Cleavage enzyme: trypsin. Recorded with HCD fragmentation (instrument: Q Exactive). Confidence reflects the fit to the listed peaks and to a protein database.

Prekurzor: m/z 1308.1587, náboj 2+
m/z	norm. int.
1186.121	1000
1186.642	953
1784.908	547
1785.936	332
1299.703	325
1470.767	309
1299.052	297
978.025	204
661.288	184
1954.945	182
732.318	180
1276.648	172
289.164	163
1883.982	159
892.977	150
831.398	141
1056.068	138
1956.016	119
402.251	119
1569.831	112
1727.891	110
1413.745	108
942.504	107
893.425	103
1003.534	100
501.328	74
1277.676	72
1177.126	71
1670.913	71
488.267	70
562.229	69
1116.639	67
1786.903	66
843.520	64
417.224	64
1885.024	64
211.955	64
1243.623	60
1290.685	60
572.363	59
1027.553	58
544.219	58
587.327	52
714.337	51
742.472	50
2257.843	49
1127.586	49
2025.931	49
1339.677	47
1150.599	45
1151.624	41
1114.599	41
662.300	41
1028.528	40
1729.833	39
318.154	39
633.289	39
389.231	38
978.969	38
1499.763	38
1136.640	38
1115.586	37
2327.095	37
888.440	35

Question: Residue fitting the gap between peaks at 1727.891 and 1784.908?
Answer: Delta = 57.017; match: glycine (G) (residue mass 57.021).

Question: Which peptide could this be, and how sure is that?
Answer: EDPYGVAVGGTVGHC[Carbamidomethyl]LC[Carbamidomethyl]TGLAVIGGR [99%]

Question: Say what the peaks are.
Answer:
- 1186.121: y24^2
- 1784.908: y18
- 1470.767: y14
- 978.025: y20^2
- 661.288: b6
- 732.318: b7
- 1276.648: y12
- 289.164: y3
- 1883.982: y19
- 831.398: b8
- 1056.068: y22^2
- 402.251: y4
- 1569.831: y15
- 1727.891: y17
- 1413.745: y13
- 942.504: y19^2
- 1003.534: y10
- 501.328: y5
- 1177.126: y24-18^2
- 562.229: b5
- 1116.639: y11
- 843.520: y9
- 1243.623: y25^2
- 572.363: y6
- 1027.553: y21^2
- 544.219: b5-18
- 587.327: PYGVAV internal
- 742.472: y8
- 2025.931: b20-18
- 2327.095: b23